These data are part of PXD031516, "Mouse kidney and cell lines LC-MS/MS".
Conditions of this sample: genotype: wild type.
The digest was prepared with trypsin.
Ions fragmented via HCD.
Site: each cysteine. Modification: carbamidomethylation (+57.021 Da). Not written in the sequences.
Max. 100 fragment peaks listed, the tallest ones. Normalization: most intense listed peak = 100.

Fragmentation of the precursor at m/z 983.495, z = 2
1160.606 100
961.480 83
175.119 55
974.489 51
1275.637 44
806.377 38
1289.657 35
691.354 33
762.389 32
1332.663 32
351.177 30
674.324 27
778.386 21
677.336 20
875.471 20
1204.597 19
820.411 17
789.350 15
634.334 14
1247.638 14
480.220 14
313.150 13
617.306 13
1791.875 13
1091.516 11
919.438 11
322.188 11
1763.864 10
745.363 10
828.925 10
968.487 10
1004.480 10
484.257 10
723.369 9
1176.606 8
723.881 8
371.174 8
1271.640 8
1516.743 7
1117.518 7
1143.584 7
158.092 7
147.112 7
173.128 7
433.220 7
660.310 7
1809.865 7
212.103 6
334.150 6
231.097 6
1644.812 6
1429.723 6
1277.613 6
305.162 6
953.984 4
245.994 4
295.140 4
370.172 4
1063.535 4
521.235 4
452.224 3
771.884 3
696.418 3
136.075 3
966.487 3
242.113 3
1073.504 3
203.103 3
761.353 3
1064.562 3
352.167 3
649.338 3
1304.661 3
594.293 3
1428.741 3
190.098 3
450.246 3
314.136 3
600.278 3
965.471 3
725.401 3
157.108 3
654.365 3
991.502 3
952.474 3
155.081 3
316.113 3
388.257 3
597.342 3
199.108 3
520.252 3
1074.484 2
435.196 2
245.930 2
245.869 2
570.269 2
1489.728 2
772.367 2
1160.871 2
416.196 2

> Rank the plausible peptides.
(-17.03)-QPTPNREPTSLAGPSQFR, 99%

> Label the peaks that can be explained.
175.119: y1, 322.188: y2, 450.246: y3, 634.334: y5, 691.354: y6, 762.389: y7, 875.471: y8, 1160.606: y11, 1289.657: y12, 723.369: y13(2+), 828.925: y15(2+), 521.235: b5, 677.336: b6, 806.377: b7, 1004.480: b9, 1091.516: b10, 1204.597: b11, 1275.637: b12, 1332.663: b13, 1429.723: b14, 1516.743: b15, 1644.812: b16, 1791.875: b17, 157.108: y1-H2O, 158.092: y1-NH3, 305.162: y2-NH3, 433.220: y3-NH3, 520.252: y4-NH3, 617.306: y5-NH3, 674.324: y6-NH3, 745.363: y7-NH3, 1143.584: y11-NH3, 1271.640: y12-H2O, 1428.741: y13-NH3, 771.884: y14-NH3(2+), 820.411: y15-NH3(2+), 660.310: b6-NH3, 789.350: b7-NH3, 1073.504: b10-H2O, 1074.484: b10-NH3, 594.293: b11-NH3(2+), 649.338: a6, 778.386: a7, 1176.606: a11, 1247.638: a12, 1304.661: a13, 1763.864: a17, 974.489: p-H2O(2+), 155.081: internal GP, 199.108: internal PT, 212.103: internal PN, 242.113: internal GPS, 295.140: internal TPN-H2O, 313.150: internal TPN, 370.172: internal GPSQ